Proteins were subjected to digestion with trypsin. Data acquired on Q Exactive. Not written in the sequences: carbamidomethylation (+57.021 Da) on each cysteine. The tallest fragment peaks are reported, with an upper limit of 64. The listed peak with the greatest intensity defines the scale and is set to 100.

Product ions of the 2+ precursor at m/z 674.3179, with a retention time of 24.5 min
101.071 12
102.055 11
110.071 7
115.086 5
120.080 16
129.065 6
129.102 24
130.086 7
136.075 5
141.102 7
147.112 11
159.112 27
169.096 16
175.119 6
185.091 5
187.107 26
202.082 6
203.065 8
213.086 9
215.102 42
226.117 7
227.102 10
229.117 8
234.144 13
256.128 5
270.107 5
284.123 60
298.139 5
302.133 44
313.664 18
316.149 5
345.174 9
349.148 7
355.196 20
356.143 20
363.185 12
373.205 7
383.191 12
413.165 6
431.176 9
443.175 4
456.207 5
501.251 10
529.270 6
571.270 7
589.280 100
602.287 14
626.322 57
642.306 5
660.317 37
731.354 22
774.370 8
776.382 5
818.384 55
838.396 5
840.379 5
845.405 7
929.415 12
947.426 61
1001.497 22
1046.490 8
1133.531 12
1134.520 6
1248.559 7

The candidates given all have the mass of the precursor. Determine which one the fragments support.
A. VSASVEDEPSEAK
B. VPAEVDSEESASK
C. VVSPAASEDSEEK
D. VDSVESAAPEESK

Best fit: D

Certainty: very strong, 99%
Labelled peaks:
ion	m/z
imm(E)	102.055
y1-18	129.102
y1-17	130.086
int AP-28	141.102
y1	147.112
int AP	169.096
a2	187.107
int DS	203.065
b2	215.102
int PE	227.102
int VE	229.117
y2	234.144
b3-18	284.123
int APE	298.139
b3	302.133
int SVE	316.149
y3-18	345.174
int PEE	356.143
y3	363.185
b4-18	383.191
int DSVE	431.176
int PEES	443.175
y5-18	571.270
y5	589.280
y6-18	642.306
y6	660.317
y7	731.354
y8	818.384
b9-18	838.396
y9-18	929.415
y9	947.426
y10	1046.490
y11	1133.531
y12	1248.559